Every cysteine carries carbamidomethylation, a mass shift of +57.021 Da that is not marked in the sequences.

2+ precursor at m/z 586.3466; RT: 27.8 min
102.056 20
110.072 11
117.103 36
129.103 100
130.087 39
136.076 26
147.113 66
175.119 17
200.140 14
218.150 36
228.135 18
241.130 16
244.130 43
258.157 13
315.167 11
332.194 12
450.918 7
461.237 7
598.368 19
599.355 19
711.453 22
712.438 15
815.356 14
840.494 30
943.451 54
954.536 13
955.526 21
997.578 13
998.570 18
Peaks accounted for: 102.06 is Imm-E | 129.10 is y1-H2O | 130.09 is y1-NH3 | 147.11 is y1 | 200.14 is y2-H2O | 218.15 is y2 | 241.13 is b2-NH3 | 258.16 is b2 | 315.17 is y3-NH3 | 332.19 is y3 | 461.24 is y4 | 598.37 is b5 | 711.45 is b6 | 840.49 is b7 | 954.54 is b8
Interpretation: TRQVLLENAK
How sure: 0.99
Calculated monoisotopic mass: 1170.6721 Da | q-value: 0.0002 | Order not shown by the fragments: T1-R2, Q3-L5

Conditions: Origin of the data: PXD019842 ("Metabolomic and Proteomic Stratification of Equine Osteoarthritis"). Organism of origin: Equus caballus. Recorded for this sample: material: synovial fluid; extract: ProteoMiner depleted. Enzyme used for proteolysis: trypsin. The mass spectrometer used for acquisition was Q Exactive.